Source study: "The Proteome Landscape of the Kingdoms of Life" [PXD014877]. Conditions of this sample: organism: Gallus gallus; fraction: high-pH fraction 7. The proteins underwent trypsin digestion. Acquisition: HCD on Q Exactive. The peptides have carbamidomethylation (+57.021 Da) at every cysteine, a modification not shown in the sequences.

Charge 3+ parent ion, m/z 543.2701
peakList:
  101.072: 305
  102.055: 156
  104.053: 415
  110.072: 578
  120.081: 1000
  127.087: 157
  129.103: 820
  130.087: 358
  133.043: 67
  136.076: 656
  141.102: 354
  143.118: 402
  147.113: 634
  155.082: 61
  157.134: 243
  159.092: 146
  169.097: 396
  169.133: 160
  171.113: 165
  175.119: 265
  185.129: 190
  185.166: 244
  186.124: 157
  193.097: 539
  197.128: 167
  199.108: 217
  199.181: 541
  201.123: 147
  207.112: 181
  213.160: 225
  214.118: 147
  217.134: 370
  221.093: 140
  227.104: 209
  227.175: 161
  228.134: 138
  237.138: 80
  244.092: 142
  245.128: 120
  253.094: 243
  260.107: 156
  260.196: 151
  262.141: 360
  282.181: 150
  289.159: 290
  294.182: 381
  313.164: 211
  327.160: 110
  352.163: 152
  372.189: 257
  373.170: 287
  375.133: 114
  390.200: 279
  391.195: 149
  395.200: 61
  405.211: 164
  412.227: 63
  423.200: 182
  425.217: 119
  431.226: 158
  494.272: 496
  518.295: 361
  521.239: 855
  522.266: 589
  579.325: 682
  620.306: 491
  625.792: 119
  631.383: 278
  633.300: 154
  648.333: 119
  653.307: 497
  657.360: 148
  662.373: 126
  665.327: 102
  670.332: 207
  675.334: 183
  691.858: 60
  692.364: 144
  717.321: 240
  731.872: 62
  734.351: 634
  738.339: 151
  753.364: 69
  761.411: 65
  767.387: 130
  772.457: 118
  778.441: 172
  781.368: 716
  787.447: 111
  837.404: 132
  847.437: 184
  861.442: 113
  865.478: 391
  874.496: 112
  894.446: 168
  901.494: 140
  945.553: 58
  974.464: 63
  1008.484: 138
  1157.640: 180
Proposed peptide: GLDHVMQLNVMQDK (high)
Modified residues: none; Chemical formula: C68H114N20O22S2; Mass error: +1.6 ppm; Matched intensity: 41%; Bonds covered: 11 of 13; Organism: Gallus gallus; Precursor neutral mass: 1626.788 Da; Order not fixed by the main ion series: G1-L2, D3-H4
Ions assigned:
ion	m/z
immonium Q	101.072
immonium M	104.053
immonium H	110.072
y1-H2O	129.103
y1-NH3	130.087
a2	143.118
y1	147.113
b2	171.113
y2	262.141
b6^2	327.160
int. DHV	352.163
y3-H2O	372.189
y3-NH3	373.170
int. MQD	375.133
y3	390.200
b4	423.200
a5	494.272
y4	521.239
b5	522.266
y5	620.306
b6	653.307
y6-NH3	717.321
y6	734.351
b7	781.368
y7	847.437
b8	894.446
b9	1008.484